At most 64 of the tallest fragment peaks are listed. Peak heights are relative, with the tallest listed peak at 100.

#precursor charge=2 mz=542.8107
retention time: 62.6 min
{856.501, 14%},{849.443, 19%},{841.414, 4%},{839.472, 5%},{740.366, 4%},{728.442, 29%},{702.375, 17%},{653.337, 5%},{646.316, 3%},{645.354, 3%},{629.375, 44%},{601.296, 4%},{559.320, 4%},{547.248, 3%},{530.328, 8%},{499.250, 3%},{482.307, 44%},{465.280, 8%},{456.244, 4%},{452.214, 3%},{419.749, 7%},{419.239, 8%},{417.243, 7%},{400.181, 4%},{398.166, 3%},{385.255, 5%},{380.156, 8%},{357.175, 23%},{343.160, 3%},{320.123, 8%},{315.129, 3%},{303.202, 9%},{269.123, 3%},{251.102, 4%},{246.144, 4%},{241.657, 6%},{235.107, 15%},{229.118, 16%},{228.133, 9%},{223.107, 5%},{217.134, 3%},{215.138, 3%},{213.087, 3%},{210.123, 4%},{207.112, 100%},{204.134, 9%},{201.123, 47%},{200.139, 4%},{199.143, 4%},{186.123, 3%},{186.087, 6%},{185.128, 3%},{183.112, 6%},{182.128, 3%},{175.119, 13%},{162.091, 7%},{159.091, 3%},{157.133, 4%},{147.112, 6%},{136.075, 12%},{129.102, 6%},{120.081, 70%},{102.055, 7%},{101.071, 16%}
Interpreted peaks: y1 +R (175.12) | y3 +PL (385.26) | y4 +P (482.31) | y4++ (241.66) | y5 +F (629.38) | y6 +V (728.44) | y7 +Q (856.50) | b2 +DI (229.12) | b3 +Q (357.18) | b4 +V (456.24) | y4-NH3 (465.28) | y7-NH3 (839.47) | a2 (201.12) | internal-QV-CO (200.14) | internal-QV (228.13) | imm. Q (101.07) | imm. F (120.08)
Top candidate: DIQVFPPLR [near certain]
Modified residues: none; Elemental formula: C51H81N13O13; Calculated monoisotopic mass: 1083.6077 Da; Precursor error: -0.8 ppm; Bonds covered: 6 of 8; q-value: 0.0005; Measured neutral mass: 1083.607 Da; Stretches of unproven order: D1-I2, P7-L8
Likely interfering peptide: ANEVELETSSFPFR, 3+, precursor 542.60. Ions: b2 (186.09) | b3 (315.13) | y3 (419.24) | y5 (653.34) | y6 (740.37) | y7 (841.41)

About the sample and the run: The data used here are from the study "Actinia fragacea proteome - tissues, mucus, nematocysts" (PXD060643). The sample was sourced from Actinia fragacea. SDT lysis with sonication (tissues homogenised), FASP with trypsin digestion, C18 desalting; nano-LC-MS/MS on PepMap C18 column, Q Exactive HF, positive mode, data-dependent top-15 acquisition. The sample: material: nematocysts; extract: SDT buffer protein extract, trypsin digest. Digestion of the proteins employed trypsin. Which instrument? Q Exactive HF.